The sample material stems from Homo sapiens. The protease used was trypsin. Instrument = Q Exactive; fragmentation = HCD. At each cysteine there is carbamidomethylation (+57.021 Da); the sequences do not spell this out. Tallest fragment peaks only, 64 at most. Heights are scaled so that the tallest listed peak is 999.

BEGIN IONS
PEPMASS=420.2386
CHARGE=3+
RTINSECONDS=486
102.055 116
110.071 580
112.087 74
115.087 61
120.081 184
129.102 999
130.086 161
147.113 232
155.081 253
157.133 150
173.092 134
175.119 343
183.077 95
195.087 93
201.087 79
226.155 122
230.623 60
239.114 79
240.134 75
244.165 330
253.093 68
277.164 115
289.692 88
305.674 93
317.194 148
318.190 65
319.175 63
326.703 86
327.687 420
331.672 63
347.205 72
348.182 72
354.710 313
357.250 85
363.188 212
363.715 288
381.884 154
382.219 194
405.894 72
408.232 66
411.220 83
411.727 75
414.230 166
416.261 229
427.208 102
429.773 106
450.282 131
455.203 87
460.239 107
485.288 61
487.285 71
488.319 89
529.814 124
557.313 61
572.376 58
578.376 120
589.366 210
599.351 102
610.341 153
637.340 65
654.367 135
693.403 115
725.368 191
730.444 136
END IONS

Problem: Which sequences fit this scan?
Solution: EAAEKGTSKLPK (prob. 0.99)

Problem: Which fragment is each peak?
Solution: a1 at 102.055 | y1-H2O at 129.102 | y1-NH3 at 130.086 | y1 at 147.113 | a2 at 173.092 | b2-H2O at 183.077 | b2 at 201.087 | y2-H2O at 226.155 | y2 at 244.165 | y3 at 357.250 | parent-H2O+++ at 414.230 | y8++ at 429.773 | y9-H2O++ at 485.288 | y10++ at 529.814 | y5 at 572.376 | y7 at 730.444

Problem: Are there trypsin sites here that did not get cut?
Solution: n = 2; after K5 and K9.

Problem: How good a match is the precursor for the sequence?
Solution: Theoretical m/z = 420.2382, thus error = +0.9 ppm.

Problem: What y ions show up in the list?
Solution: y1, y2, y3, y5, y7, y8 and y10.